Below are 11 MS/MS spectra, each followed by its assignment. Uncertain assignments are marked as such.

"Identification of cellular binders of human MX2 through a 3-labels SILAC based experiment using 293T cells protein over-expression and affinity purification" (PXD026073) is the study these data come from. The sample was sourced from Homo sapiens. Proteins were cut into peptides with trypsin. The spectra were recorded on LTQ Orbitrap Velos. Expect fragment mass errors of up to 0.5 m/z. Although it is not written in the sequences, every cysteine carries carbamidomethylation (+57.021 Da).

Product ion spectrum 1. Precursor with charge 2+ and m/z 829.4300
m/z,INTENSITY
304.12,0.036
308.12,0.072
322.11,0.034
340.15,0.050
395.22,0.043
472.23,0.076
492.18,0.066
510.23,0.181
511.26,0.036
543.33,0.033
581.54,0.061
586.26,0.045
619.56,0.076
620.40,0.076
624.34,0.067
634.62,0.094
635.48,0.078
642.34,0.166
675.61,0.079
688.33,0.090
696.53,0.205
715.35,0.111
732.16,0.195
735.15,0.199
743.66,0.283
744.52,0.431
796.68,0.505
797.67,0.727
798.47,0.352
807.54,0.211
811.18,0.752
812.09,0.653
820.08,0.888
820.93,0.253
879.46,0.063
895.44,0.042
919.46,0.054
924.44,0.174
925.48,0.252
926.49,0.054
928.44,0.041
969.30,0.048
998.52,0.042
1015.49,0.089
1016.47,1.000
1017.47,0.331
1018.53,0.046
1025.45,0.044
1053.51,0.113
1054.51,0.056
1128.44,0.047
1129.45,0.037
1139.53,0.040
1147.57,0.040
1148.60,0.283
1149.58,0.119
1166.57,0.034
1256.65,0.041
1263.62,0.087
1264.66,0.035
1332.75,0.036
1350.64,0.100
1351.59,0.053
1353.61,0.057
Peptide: VAHSDK(+4)PGSTSTASFR(+6)
Reliability: 90%
Next best: -
Precursor error: -0.6 ppm | Intensity explained: 39% | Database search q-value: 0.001 | Order not fixed by the main ion series: V1-A2, G8-R16
Labelled peaks: 919.46 is y9 | 1016.47 is y10 | 1148.60 is y11 | 1263.62 is y12 | 1350.64 is y13 | 744.52 is y14++ | 308.12 is b3 | 395.22 is b4 | 510.23 is b5 | 642.34 is b6 | 998.52 is y10-H2O | 1332.75 is y13-H2O | 492.18 is b5-H2O | 624.34 is b6-H2O | 1053.51 is b11-H2O | 820.08 is prec-H2O++ | 511.26 is b5 iso1 | 1017.47 is y10 iso1 | 1149.58 is y11 iso1 | 1264.66 is y12 iso1 | 1351.59 is y13 iso1

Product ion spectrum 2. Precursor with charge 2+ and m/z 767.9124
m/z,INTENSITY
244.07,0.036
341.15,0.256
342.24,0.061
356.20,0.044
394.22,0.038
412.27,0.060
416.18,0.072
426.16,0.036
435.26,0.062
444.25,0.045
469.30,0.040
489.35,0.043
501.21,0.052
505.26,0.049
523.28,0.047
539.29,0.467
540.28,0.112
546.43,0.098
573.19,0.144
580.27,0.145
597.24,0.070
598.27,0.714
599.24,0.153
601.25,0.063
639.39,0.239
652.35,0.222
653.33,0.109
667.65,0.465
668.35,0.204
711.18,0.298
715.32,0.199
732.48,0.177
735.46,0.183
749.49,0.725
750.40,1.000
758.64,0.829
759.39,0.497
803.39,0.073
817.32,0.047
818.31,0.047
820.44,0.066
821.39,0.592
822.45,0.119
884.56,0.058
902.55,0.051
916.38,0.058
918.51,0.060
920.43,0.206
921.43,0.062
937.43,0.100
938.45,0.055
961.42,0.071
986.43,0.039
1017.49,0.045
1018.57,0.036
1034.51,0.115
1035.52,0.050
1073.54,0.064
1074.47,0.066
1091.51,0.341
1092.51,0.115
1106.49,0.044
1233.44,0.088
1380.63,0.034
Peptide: LSGWGNVSK(+8)PSGTTK(+8)
Reliability: 99%
Next best: -
Precursor error: -1.3 ppm | Intensity explained: 48% | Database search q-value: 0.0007 | Order not fixed by the main ion series: G5-N6, S8-K9, P10-T14
Labelled peaks: 598.27 is y6 | 821.39 is y8 | 920.43 is y9 | 1091.51 is y11 | 546.43 is y11++ | 639.39 is y12++ | 667.65 is y13++ | 711.18 is y14++ | 444.25 is b4 | 937.43 is b9 | 1380.63 is b14 | 580.27 is y6-H2O | 803.39 is y8-H2O | 902.55 is y9-H2O | 1073.54 is y11-H2O | 1074.47 is y11-NH3 | 426.16 is b4-H2O | 597.24 is b6-H2O | 416.18 is a4 | 1034.51 is y10 or b10 | 758.64 is prec-H2O++ | 599.24 is y6 iso1 | 822.45 is y8 iso1 | 921.43 is y9 iso1 | 938.45 is b9 iso1 | 1092.51 is y11 iso1

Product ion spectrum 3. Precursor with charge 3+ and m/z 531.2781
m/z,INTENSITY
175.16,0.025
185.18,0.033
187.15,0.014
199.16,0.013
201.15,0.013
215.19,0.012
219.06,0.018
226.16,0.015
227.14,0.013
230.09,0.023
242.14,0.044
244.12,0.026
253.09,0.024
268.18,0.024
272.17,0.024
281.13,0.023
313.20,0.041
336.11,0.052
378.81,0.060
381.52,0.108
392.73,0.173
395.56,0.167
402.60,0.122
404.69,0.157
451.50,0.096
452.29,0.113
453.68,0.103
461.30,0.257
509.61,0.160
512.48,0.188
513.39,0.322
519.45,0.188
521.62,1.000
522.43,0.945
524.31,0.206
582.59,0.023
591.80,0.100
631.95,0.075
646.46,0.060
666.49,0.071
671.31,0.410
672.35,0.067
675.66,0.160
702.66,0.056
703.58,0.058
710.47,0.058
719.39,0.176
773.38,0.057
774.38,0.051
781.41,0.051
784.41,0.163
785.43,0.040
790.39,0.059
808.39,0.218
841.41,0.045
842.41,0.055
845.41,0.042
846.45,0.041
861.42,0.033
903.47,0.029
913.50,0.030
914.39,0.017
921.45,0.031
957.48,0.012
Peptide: R(+10)PISADSAIM(ox)NPASK(+8)
Reliability: 99%
Next best: -
Precursor error: -1.9 ppm | Intensity explained: 35% | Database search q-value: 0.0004 | Order not fixed by the main ion series: R1-A5, D6-A8, S14-K15
Labelled peaks: 242.14 is y2 | 313.20 is y3 | 524.31 is y5 | 671.31 is y6 | 784.41 is y7 | 392.73 is y7++ | 268.18 is b5++ | 808.39 is b8 | 404.69 is b8++ | 921.45 is b9 | 461.30 is b9++ | 591.80 is b11++ | 675.66 is b13++ | 790.39 is b8-H2O | 903.47 is b9-H2O | 452.29 is b9-H2O++ | 719.39 is b14++ or b7-H2O | 672.35 is y6 iso1 | 785.43 is y7 iso1

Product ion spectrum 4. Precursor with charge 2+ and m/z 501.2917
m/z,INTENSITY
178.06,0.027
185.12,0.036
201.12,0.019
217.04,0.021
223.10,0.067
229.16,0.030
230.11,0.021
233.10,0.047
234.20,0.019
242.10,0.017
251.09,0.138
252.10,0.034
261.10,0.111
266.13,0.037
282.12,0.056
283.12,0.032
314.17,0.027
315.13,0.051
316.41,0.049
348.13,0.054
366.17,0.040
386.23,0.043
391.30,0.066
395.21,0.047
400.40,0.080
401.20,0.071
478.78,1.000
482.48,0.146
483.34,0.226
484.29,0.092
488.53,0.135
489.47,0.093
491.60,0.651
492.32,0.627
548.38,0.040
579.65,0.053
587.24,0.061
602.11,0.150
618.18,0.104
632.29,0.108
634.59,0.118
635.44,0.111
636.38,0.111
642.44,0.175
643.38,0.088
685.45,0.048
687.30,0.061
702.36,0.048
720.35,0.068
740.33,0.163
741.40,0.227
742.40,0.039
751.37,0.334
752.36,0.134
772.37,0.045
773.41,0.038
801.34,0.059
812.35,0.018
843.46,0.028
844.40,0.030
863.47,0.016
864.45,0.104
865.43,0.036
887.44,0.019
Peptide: HLDQIIPR(+10)
Reliability: 99%
Next best: -
Precursor error: -0.5 ppm | Intensity explained: 27% | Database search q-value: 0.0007 | Order not fixed by the main ion series: Q4-I5
Labelled peaks: 185.12 is y1 | 282.12 is y2 | 395.21 is y3 | 751.37 is y6 | 864.45 is y7 | 251.09 is b2 | 366.17 is b3 | 720.35 is b6 | 233.10 is b2-H2O | 348.13 is b3-H2O | 702.36 is b6-H2O | 223.10 is a2 | 492.32 is prec-H2O++ | 752.36 is y6 iso1 | 865.43 is y7 iso1

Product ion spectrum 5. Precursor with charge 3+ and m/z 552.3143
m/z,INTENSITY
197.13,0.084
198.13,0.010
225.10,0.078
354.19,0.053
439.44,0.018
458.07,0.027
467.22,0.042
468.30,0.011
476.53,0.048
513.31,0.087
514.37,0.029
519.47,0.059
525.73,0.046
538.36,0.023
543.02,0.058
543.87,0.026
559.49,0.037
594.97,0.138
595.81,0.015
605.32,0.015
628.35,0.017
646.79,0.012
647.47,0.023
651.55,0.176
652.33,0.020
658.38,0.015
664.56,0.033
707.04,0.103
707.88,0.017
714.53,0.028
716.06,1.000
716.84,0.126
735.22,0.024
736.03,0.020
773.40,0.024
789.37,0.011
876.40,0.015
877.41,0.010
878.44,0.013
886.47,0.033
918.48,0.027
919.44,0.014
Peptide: (+26)-VVEIAPAAHLDPQLR
Reliability: 80%
Next best: something unlisted 20%
Labelled peaks: 513.31 is y4 | 878.44 is y7 | 559.49 is y10++ | 594.97 is y11++ | 651.55 is y12++ | 716.06 is y13++ | 225.10 is b2 | 354.19 is b3 | 467.22 is b4 | 538.36 is b5 | 458.07 is b9++ | 707.04 is y13-H2O++ | 197.13 is a2 | 468.30 is b4 iso1

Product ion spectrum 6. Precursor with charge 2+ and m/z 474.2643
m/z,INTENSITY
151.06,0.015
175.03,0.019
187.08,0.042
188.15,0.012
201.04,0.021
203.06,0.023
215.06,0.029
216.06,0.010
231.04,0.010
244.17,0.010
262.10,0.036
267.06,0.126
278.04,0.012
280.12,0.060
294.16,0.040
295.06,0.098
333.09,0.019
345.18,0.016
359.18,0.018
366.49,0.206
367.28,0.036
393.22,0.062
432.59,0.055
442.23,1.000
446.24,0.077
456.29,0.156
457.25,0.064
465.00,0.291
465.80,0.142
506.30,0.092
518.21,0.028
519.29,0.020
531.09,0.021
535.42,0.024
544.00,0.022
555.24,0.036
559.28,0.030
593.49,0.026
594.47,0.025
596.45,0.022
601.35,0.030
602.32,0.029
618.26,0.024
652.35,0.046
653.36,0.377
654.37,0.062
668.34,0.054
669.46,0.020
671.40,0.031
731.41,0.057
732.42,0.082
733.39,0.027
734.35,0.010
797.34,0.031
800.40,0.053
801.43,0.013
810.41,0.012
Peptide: M(ox)FFLIEK(+4)
Reliability: 99%
Next best: -
Precursor error: +0.5 ppm | Intensity explained: 61% | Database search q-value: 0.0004 | Order not fixed by the main ion series: none
Labelled peaks: 151.06 is y1 | 280.12 is y2 | 393.22 is y3 | 506.30 is y4 | 653.36 is y5 | 800.40 is y6 | 295.06 is b2 | 442.23 is b3 | 555.24 is b4 | 668.34 is b5 | 797.34 is b6 | 262.10 is y2-H2O | 267.06 is a2 | 465.00 is prec-H2O++ | 654.37 is y5 iso1 | 669.46 is b5 iso1 | 801.43 is y6 iso1

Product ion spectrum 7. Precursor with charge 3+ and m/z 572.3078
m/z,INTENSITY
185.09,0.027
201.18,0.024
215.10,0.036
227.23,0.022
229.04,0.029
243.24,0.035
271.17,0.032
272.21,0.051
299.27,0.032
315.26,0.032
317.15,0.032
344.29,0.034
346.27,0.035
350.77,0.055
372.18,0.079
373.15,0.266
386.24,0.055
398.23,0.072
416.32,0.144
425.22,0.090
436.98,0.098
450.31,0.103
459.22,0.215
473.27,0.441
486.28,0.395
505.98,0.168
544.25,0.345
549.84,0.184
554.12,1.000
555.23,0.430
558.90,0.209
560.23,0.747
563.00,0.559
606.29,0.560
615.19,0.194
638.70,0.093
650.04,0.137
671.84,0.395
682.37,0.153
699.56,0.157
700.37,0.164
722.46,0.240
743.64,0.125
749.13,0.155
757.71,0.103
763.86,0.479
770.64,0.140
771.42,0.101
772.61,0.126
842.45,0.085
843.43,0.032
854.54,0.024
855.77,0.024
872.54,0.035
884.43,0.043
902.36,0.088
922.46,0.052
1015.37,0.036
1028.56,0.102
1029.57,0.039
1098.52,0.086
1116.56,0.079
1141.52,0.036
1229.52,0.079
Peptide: GLGTDEESILTLLTSR(+10)
Reliability: 99%
Next best: -
Precursor error: -0.5 ppm | Intensity explained: 43% | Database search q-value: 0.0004 | Order not fixed by the main ion series: G1-I9
Labelled peaks: 185.09 is y1 | 272.21 is y2 | 373.15 is y3 | 486.28 is y4 | 700.37 is y6 | 350.77 is y6++ | 902.36 is b9 | 1015.37 is b10 | 1116.56 is b11 | 558.90 is b11++ | 1229.52 is b12 | 615.19 is b12++ | 671.84 is b13++ | 722.46 is b14++ | 682.37 is y6-H2O | 563.00 is y10-H2O++ | 763.86 is y14-H2O++ | 386.24 is b8-H2O++ | 884.43 is b9-H2O | 1098.52 is b11-H2O | 549.84 is b11-H2O++ | 606.29 is b12-H2O++

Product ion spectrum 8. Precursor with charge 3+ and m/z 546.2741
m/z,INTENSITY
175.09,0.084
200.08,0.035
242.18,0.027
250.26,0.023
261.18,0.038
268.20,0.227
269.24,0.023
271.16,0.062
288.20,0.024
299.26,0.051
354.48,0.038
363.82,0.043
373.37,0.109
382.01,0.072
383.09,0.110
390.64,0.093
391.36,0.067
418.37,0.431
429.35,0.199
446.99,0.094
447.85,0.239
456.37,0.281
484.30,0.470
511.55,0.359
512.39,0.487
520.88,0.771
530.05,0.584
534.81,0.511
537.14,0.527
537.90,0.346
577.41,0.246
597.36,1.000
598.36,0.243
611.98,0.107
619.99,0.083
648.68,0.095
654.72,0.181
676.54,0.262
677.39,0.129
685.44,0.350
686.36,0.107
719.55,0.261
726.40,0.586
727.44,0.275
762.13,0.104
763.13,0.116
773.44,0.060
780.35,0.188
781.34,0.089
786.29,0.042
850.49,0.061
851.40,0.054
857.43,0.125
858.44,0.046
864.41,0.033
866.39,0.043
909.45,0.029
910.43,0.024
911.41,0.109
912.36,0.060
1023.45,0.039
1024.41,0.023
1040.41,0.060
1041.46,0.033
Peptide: AQLHDTNMELTDLK(+8)
Reliability: 99%
Next best: -
Precursor error: -0.8 ppm | Intensity explained: 58% | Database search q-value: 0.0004 | Order not fixed by the main ion series: A1-Q2, L3-D5, T6-N7, L13-K14
Labelled peaks: 268.20 is y2 | 383.09 is y3 | 484.30 is y4 | 597.36 is y5 | 299.26 is y5++ | 726.40 is y6 | 363.82 is y6++ | 857.43 is y7 | 429.35 is y7++ | 537.14 is y9++ | 719.55 is y12++ | 200.08 is b2 | 780.35 is b7 | 390.64 is b7++ | 911.41 is b8 | 456.37 is b8++ | 1040.41 is b9 | 520.88 is b9++ | 577.41 is b10++ | 685.44 is b12++ | 250.26 is y2-H2O | 1023.45 is b9-NH3 | 676.54 is b12-H2O++ | 598.36 is y5 iso1 | 727.44 is y6 iso1 | 781.34 is b7 iso1 | 858.44 is y7 iso1 | 912.36 is b8 iso1 | 1024.41 is b9-NH3 iso1 | 1041.46 is b9 iso1

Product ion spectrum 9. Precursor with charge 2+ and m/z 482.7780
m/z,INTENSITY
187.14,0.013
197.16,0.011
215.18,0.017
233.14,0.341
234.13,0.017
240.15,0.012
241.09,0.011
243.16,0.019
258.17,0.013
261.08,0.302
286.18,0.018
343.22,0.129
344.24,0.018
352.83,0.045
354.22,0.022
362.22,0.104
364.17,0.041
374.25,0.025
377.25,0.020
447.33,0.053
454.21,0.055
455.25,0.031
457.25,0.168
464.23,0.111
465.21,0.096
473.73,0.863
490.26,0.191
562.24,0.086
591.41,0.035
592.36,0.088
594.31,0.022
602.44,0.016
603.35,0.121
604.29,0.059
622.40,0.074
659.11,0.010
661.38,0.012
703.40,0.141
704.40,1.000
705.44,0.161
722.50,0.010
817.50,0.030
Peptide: FITIFGTR(+10)
Reliability: 99%
Next best: -
Precursor error: -0.3 ppm | Intensity explained: 79% | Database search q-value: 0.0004 | Order not fixed by the main ion series: T7-R8
Labelled peaks: 286.18 is y2 | 343.22 is y3 | 490.26 is y4 | 603.35 is y5 | 704.40 is y6 | 352.83 is y6++ | 817.50 is y7 | 261.08 is b2 | 362.22 is b3 | 622.40 is b5 | 457.25 is b4-H2O | 233.14 is a2 | 447.33 is a4 | 594.31 is a5 | 473.73 is prec-H2O++ | 705.44 is y6 iso1

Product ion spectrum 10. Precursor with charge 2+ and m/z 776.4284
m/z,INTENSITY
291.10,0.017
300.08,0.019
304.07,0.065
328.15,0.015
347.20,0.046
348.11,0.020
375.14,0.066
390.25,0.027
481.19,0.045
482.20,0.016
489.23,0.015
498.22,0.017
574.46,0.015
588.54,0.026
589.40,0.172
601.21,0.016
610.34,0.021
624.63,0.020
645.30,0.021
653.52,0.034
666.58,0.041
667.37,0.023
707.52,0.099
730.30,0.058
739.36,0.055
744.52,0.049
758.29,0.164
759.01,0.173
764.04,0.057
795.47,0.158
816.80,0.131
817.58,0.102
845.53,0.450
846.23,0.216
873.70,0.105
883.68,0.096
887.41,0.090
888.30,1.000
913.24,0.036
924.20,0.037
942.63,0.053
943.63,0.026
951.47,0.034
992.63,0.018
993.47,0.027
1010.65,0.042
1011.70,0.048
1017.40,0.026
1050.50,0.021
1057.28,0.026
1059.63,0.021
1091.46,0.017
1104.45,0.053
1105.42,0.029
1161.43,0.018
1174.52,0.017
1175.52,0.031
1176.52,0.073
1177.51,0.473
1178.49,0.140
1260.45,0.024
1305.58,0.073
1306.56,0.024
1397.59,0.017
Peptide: VFGAPEVLENLEVK(+8)
Reliability: 99%
Next best: -
Precursor error: -0.8 ppm | Intensity explained: 27% | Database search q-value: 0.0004 | Order not fixed by the main ion series: V1-F2, P5-E6, V7-L8, N10-K14
Labelled peaks: 610.34 is y5 | 739.36 is y6 | 951.47 is y8 | 1177.51 is y10 | 589.40 is y10++ | 1305.58 is y12 | 653.52 is y12++ | 304.07 is b3 | 375.14 is b4 | 601.21 is b6 | 795.47 is b8-H2O | 347.20 is a4 | 1178.49 is y10 iso1 | 1306.56 is y12 iso1

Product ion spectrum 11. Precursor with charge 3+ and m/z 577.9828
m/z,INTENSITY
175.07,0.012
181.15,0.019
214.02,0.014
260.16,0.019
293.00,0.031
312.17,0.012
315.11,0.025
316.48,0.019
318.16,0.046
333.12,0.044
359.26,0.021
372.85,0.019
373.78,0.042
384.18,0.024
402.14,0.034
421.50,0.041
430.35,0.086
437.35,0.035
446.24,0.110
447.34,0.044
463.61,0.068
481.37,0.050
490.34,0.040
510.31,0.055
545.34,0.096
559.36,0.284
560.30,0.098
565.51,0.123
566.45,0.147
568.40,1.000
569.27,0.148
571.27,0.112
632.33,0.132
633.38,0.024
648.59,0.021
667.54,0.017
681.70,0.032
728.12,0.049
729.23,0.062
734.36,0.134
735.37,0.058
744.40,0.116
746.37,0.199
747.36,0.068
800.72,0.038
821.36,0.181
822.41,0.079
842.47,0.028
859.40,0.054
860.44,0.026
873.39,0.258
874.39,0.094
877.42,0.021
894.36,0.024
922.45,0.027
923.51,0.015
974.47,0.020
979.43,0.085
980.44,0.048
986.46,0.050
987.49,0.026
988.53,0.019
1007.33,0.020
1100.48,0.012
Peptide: R(+6)AYIAYELNSVQHR(+6)
Reliability: 99%
Next best: -
Precursor error: +0.6 ppm | Intensity explained: 33% | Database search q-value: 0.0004 | Order not fixed by the main ion series: R1-I4, A5-Y6
Labelled peaks: 181.15 is y1 | 318.16 is y2 | 446.24 is y3 | 545.34 is y4 | 632.33 is y5 | 746.37 is y6 | 373.78 is y6++ | 859.40 is y7 | 430.35 is y7++ | 988.53 is y8 | 510.31 is b4 | 744.40 is b6 | 873.39 is b7 | 437.35 is b7++ | 986.46 is b8 | 1100.48 is b9 | 842.47 is y7-NH3 | 447.34 is y3 iso1 | 633.38 is y5 iso1 | 747.36 is y6 iso1 | 860.44 is y7 iso1 | 874.39 is b7 iso1 | 987.49 is b8 iso1